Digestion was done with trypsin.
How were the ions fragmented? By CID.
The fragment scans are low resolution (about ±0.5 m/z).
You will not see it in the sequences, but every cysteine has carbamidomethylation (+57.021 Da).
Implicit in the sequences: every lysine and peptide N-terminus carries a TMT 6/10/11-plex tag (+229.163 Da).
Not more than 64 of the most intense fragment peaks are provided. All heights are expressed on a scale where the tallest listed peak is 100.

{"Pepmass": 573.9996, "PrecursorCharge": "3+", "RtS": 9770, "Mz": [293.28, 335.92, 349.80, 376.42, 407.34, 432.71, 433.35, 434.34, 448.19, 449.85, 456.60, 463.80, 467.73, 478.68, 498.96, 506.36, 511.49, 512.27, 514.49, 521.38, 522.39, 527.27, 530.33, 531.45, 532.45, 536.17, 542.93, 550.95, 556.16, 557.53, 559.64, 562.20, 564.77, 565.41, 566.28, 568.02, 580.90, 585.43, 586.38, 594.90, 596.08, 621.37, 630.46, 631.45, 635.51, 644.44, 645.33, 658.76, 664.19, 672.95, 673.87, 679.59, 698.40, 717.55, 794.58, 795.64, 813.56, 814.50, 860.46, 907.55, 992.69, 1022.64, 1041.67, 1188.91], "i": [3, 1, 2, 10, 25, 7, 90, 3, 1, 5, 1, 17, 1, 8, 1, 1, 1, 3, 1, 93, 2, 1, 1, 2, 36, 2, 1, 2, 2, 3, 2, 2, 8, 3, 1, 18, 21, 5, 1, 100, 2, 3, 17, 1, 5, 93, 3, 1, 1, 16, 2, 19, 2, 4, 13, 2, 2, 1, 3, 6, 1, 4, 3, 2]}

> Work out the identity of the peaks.
376.42 = y1 +K, 433.35 = y2 +G, 532.45 = y3 +V, 679.59 = y4 +F, 794.58 = y5 +D, 907.55 = y6 +L, 1022.64 = y7 +D, 585.43 = b3 +AFH, 293.28 = b3(2+), 698.40 = b4 +L, 349.80 = b4(2+), 813.56 = b5 +D, 407.34 = b5(2+), 463.80 = b6(2+) +L, 1041.67 = b7 +D, 521.38 = b7(2+), 594.90 = b8(2+) +F, 644.44 = b9(2+) +V, 672.95 = b10(2+) +G, 635.51 = b9-H2O(2+), 557.53 = a3, 434.34 = y2 13C, 586.38 = b3 13C, 795.64 = y5 13C, 814.50 = b5 13C

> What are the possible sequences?
AFHLDLDFVGK (99%)

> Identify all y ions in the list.
y1, y2, y3, y4, y5, y6 and y7.